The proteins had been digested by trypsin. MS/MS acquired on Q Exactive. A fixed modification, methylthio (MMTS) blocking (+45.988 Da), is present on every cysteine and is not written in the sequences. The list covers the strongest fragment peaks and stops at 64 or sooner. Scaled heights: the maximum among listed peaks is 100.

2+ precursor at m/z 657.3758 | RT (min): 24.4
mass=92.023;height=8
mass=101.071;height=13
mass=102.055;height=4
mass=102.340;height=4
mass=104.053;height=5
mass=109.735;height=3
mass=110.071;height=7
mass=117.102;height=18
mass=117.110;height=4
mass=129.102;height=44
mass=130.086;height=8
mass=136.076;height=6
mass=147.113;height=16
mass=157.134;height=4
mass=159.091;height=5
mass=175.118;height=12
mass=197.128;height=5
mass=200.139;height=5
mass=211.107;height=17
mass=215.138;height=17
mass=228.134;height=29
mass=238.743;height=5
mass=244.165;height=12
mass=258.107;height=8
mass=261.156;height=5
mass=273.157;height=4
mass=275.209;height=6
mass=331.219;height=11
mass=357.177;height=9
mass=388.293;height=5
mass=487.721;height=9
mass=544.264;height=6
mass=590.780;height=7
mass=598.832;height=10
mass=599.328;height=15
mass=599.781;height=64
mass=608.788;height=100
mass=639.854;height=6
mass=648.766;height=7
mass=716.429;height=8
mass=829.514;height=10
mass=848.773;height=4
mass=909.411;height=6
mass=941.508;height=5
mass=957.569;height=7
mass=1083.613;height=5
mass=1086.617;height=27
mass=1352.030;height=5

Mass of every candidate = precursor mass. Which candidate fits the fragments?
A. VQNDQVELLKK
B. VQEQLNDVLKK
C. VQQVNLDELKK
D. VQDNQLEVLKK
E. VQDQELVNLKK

VQEQLNDVLKK, listed as B.

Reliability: 99%
Peaks accounted for: [(129.102, "y1-H2O"), (228.134, "b2"), (1086.617, "y9"), (211.107, "b2-NH3"), (147.113, "y1"), (599.328, "y10-NH3^2+"), (101.071, "immonium Q"), (598.832, "y10-H2O^2+"), (829.514, "y7"), (357.177, "b3"), (130.086, "y1-NH3"), (716.429, "y6"), (957.569, "y8"), (275.209, "y2"), (388.293, "y3"), (200.139, "a2"), (102.055, "immonium E")]